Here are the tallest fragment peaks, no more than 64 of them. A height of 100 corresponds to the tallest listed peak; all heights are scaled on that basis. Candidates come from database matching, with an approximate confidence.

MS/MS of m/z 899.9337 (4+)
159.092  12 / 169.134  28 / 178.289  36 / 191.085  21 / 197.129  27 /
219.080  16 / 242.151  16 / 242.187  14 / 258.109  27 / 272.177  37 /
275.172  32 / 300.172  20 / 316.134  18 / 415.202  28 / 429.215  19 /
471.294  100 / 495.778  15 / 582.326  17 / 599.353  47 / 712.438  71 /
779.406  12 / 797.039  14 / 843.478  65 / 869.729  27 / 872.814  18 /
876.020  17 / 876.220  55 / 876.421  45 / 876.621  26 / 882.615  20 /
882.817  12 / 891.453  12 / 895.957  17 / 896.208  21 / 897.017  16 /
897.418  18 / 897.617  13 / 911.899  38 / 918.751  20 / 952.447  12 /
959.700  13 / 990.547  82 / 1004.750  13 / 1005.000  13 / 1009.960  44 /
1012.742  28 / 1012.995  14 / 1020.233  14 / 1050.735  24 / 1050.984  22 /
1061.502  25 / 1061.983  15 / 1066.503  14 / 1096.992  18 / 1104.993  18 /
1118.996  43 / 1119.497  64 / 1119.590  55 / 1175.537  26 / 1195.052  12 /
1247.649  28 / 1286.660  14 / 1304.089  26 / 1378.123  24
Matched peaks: 275.17 y3 +GAK, 471.29 y5 +PV, 599.35 y6 +Q, 712.44 y7 +I, 843.48 y8 +M, 990.55 y9 +F, 495.78 y9²⁺, 1119.59 y10 +E, 1247.65 y11 +Q, 1061.50 y29³⁺, 219.08 b2 +SM, 316.13 b3 +P, 415.20 b4 +V, 1119.00 b21²⁺, 1175.54 b22²⁺ +I, 1304.09 b24²⁺ +QE, 582.33 y6-NH3, 779.41 y14-NH3²⁺, 191.09 a2, 169.13 internal PV-CO, 197.13 internal PV, 242.15 internal IQ, 258.11 internal QE, 1119.50 b21²⁺ isotope
Peptide call: SMPVPMMNIINGGEHADNNVDIQEFMIQPVGAK, high, 90%
Elemental formula: C154H246N42O49S4; Calculated monoisotopic mass: 3595.6932 Da; Explained intensity: 51%; Bond coverage: 12 of 32; Neutral mass: 3595.706 Da; Order not fixed by the main ion series: S1-M2, P5-D21, P29-V30, G31-K33

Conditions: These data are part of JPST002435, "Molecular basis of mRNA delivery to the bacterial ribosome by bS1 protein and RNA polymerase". The sample derives from Escherichia coli. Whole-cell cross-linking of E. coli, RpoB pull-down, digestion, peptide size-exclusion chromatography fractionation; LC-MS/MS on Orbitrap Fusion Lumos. Recorded for this sample: fraction: peptide SEC fraction 6. Digestion: trypsin. Measured on Orbitrap Fusion Lumos (HCD).